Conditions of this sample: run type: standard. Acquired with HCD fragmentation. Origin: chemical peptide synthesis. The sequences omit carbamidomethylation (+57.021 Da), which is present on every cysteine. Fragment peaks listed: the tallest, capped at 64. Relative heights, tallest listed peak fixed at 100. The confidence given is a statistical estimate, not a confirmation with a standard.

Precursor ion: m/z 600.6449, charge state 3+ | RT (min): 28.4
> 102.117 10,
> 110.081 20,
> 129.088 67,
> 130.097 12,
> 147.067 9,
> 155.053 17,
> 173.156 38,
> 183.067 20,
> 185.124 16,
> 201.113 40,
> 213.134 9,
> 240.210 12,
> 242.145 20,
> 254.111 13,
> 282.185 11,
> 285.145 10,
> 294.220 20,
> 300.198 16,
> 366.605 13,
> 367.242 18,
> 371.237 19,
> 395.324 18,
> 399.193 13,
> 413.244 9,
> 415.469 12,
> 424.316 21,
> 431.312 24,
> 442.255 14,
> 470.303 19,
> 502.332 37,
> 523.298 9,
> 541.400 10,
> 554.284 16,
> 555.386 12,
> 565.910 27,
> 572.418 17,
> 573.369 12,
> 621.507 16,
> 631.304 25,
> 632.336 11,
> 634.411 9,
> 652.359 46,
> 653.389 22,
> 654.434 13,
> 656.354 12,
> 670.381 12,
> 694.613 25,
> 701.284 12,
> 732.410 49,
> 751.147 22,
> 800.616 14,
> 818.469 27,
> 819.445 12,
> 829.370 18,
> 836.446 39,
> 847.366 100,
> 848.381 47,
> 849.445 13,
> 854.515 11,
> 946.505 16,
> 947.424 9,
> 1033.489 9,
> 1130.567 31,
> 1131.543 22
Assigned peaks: b6-H2O 652.359; b8-H2O 836.446; y10 1130.567; y7-H2O 829.370; b6 670.381; y9 1033.489; b4 413.244
Best hit: EAVLKEPSVDTEAHFK (60%)
Neutral mass: 1798.913 Da